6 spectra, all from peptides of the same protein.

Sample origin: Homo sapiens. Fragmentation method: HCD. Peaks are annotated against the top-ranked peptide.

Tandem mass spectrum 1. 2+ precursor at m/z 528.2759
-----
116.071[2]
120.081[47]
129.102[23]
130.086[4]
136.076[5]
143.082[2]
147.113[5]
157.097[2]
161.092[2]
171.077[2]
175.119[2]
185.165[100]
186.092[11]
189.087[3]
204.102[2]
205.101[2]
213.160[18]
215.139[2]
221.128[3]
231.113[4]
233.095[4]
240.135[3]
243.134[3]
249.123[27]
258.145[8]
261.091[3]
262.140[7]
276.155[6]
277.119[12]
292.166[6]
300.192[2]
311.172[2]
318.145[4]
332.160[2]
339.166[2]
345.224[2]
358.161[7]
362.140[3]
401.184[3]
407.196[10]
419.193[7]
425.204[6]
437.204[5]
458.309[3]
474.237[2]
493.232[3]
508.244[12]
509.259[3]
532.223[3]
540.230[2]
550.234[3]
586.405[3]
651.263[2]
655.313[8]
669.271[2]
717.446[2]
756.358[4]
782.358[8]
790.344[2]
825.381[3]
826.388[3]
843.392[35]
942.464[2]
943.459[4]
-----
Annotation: 147.113 = y1 +K, 276.155 = y2 +E, 407.196 = y3 +M, 508.244 = y4 +T, 655.313 = y5 +F, 756.358 = y6 +T, 843.392 = y7 +S, 942.464 = y8 +V, 213.160 = b2 +LV, 300.192 = b3 +S, 129.102 = y1-H2O, 130.086 = y1-NH3, 258.145 = y2-H2O, 825.381 = y7-H2O, 185.165 = a2, 161.092 = ST-CO internal, 171.077 = ST-H2O internal, 189.087 = ST internal, 205.101 = TM-CO internal, 221.128 = TF-CO internal, 231.113 = TF-H2O internal, 233.095 = TM internal, 249.123 = TF internal, 261.091 = ME internal, 362.140 = TME internal, 437.204 = STFT internal, 120.081 = immonium F
Candidate: LVSTFTMEK (confident, 99%)

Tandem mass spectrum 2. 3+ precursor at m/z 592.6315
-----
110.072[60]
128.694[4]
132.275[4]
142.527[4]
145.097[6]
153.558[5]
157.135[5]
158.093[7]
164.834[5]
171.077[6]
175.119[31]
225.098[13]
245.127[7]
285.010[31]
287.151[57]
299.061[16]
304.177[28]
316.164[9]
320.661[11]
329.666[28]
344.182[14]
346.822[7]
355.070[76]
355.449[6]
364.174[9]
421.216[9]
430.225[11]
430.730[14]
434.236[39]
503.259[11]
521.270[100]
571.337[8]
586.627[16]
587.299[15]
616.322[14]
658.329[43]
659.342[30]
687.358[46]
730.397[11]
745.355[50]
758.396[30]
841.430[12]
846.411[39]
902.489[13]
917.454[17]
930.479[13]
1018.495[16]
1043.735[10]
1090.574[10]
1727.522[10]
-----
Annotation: 175.119 = y1 +R, 434.236 = y4 +TAS, 521.270 = y5 +S, 658.329 = y6 +H, 329.666 = y6++, 745.355 = y7 +S, 846.411 = y8 +T, 917.454 = y9 +A, 1018.495 = y10 +T, 304.177 = b2 +FR, 616.322 = b5 +PTN, 687.358 = b6 +A, 344.182 = b6++, 758.396 = b7 +A, 430.225 = b8++ +T, 930.479 = b9 +A, 158.093 = y1-NH3, 245.127 = y2-NH3, 316.164 = y3-NH3, 503.259 = y5-H2O, 320.661 = y6-H2O++, 364.174 = y7-H2O++, 287.151 = b2-NH3, 841.430 = b8-H2O, 421.216 = b8-H2O++, 730.397 = a7, 902.489 = a9, 586.627 = parent-H2O+++, 225.098 = SH internal, 110.072 = immonium H
Candidate: FRPTNAATATSHSTASR (confident, 99%)

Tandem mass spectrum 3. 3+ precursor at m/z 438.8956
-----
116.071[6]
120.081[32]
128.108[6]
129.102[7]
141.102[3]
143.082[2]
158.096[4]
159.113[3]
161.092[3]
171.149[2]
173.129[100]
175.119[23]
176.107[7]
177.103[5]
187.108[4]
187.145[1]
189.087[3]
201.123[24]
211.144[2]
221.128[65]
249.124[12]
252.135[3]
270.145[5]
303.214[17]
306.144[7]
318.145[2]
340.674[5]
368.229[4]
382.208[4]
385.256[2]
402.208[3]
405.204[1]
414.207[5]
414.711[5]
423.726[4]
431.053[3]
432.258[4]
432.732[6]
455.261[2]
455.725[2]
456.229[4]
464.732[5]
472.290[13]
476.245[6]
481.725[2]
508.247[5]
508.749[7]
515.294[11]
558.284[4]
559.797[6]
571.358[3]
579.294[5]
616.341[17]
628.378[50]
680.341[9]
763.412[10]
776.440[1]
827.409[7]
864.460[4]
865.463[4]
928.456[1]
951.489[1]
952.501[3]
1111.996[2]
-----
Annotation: 175.119 = y1 +R, 303.214 = y2 +K, 432.258 = y3 +E, 579.294 = y4 +M[Oxidation], 680.341 = y5 +T, 340.674 = y5++, 827.409 = y6 +F, 414.207 = y6++, 928.456 = y7 +T, 464.732 = y7++, 508.247 = y8++ +S, 201.123 = b2 +SL, 515.294 = y4-CH4SO, 616.341 = y5-CH4SO, 763.412 = y6-CH4SO, 382.208 = y6-CH4SO++, 405.204 = y6-H2O++, 864.460 = y7-CH4SO, 432.732 = y7-CH4SO++, 455.725 = y7-H2O++, 951.489 = y8-CH4SO, 173.129 = a2, 159.113 = VS-CO internal, 161.092 = ST-CO internal, 187.108 = VS internal, 189.087 = ST internal, 221.128 = TF-CO internal, 249.124 = TF internal, 120.081 = immonium F, 414.711 = y6++ iso1, 508.749 = y8++ iso1, 865.463 = y7-CH4SO iso1
Candidate: SLVSTFTM[Oxidation]EKR (confident, 99%)

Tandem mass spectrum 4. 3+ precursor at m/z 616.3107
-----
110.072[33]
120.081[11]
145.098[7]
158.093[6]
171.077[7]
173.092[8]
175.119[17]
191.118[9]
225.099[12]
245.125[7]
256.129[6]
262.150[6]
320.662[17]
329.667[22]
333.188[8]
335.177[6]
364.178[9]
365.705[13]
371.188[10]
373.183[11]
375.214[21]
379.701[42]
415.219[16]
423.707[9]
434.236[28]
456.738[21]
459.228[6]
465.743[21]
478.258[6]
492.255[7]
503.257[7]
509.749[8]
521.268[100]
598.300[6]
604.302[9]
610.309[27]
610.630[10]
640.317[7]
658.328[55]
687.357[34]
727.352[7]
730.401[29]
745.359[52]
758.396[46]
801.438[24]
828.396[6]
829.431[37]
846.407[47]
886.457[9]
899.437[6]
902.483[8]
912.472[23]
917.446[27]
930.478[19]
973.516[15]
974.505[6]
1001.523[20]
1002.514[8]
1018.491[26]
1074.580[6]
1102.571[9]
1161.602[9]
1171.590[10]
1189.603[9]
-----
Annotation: 175.119 = y1 +R, 262.150 = y2 +S, 333.188 = y3 +A, 434.236 = y4 +T, 521.268 = y5 +S, 658.328 = y6 +H, 329.667 = y6++, 745.359 = y7 +S, 373.183 = y7++, 846.407 = y8 +T, 423.707 = y8++, 917.446 = y9 +A, 459.228 = y9++, 1018.491 = y10 +T, 509.749 = y10++, 375.214 = b3 +AFR, 687.357 = b6 +PTN, 758.396 = b7 +A, 379.701 = b7++, 829.431 = b8 +A, 415.219 = b8++, 930.478 = b9 +T, 465.743 = b9++, 1001.523 = b10 +A, 1102.571 = b11 +T, 1189.603 = b12 +S, 158.093 = y1-NH3, 245.125 = y2-NH3, 503.257 = y5-H2O, 640.317 = y6-H2O, 320.662 = y6-H2O++, 727.352 = y7-H2O, 364.178 = y7-H2O++, 828.396 = y8-H2O, 899.437 = y9-H2O, 335.177 = b6-H2O++, 371.188 = b7-NH3++, 912.472 = b9-H2O, 456.738 = b9-H2O++, 492.255 = b10-H2O++, 1171.590 = b12-H2O, 191.118 = a2, 730.401 = a7, 801.438 = a8, 902.483 = a9, 973.516 = a10, 1161.602 = a12, 610.309 = parent-H2O+++, 610.630 = parent-NH3+++, 145.098 = AT-CO internal, 173.092 = AT internal, 225.099 = SH internal, 110.072 = immonium H, 120.081 = immonium F
Candidate: AFRPTNAATATSHSTASR (confident, 99%)

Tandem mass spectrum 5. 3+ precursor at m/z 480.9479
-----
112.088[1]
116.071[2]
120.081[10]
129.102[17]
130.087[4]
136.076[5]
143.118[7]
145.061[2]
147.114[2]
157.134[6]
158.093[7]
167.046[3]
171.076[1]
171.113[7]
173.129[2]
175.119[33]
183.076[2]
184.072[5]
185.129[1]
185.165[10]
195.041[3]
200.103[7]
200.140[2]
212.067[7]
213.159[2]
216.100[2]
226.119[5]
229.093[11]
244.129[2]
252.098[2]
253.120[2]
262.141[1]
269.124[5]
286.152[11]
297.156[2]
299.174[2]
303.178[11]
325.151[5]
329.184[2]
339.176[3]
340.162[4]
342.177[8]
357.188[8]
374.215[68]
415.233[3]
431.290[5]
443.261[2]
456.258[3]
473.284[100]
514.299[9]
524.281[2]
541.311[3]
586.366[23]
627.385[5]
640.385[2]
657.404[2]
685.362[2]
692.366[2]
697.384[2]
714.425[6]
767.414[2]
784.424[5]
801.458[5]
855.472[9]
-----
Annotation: 175.119 = y1 +R, 303.178 = y2 +Q, 374.215 = y3 +A, 473.284 = y4 +V, 586.366 = y5 +I, 657.404 = y6 +A, 714.425 = y7 +G, 801.458 = y8 +S, 229.093 = b1 +[Acetyl]-W, 342.177 = b2 +I, 541.311 = b4 +KA, 640.385 = b5 +V, 784.424 = b7 +SG, 855.472 = b8 +A, 158.093 = y1-NH3, 286.152 = y2-NH3, 357.188 = y3-NH3, 456.258 = y4-NH3, 524.281 = b4-NH3, 767.414 = b7-NH3, 143.118 = AV-CO internal, 145.061 = SG internal, 157.134 = AI-CO internal, 171.113 = AV internal, 185.129 = AI internal, 185.165 = IV-CO internal, 200.103 = AQ internal, 200.140 = KA internal, 213.159 = IV internal, 216.100 = SGA internal, 226.119 = VSG-H2O internal, 244.129 = VSG internal, 299.174 = VAQ internal, 329.184 = SGAI internal, 112.088 = immonium R-NH3
Candidate: [Acetyl]-WIKAVSGAIVAQR (confident, 99%)

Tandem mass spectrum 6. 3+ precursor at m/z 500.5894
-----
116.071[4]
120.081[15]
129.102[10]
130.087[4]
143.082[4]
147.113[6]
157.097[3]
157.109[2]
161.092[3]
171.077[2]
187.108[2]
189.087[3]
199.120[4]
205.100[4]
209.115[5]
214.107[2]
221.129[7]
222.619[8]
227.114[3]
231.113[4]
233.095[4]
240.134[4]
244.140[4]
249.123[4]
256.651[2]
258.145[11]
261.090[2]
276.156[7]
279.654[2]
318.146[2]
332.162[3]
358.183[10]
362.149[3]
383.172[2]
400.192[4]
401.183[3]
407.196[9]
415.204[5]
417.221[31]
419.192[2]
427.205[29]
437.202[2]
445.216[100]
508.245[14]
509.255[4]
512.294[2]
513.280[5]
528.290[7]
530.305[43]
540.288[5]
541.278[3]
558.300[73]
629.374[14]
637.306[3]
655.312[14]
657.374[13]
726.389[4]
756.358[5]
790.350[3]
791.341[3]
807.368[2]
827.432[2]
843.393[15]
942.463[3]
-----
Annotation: 147.113 = y1 +K, 276.156 = y2 +E, 407.196 = y3 +M, 508.245 = y4 +T, 655.312 = y5 +F, 756.358 = y6 +T, 843.393 = y7 +S, 942.463 = y8 +V, 244.140 = b2 +RS, 358.183 = b3 +N, 445.216 = b4 +S, 558.300 = b5 +L, 279.654 = b5++, 657.374 = b6 +V, 129.102 = y1-H2O, 130.087 = y1-NH3, 258.145 = y2-H2O, 637.306 = y5-H2O, 227.114 = b2-NH3, 427.205 = b4-H2O, 214.107 = b4-H2O++, 540.288 = b5-H2O, 541.278 = b5-NH3, 726.389 = b7-H2O, 827.432 = b8-H2O, 417.221 = a4, 530.305 = a5, 629.374 = a6, 161.092 = ST-CO internal, 171.077 = ST-H2O internal, 187.108 = VS internal, 189.087 = ST internal, 205.100 = TM-CO internal, 221.129 = TF-CO internal, 231.113 = TF-H2O internal, 233.095 = TM internal, 249.123 = TF internal, 261.090 = ME internal, 437.202 = STFT internal, 120.081 = immonium F
Candidate: RSNSLVSTFTMEK (confident, 99%)

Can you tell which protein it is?
Pleckstrin homology domain-containing family A member 1 (PLEKHA1, Q9HB21).

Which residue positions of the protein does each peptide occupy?
WIKAVSGAIVAQR (280-292), AFRPTNAATATSHSTASR (312-329), FRPTNAATATSHSTASR (313-329), RSNSLVSTFTMEK (329-341), SLVSTFTMEKR (332-342), LVSTFTMEK (333-341).

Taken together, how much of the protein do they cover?
Out of 404 residues, 44; that is 11%.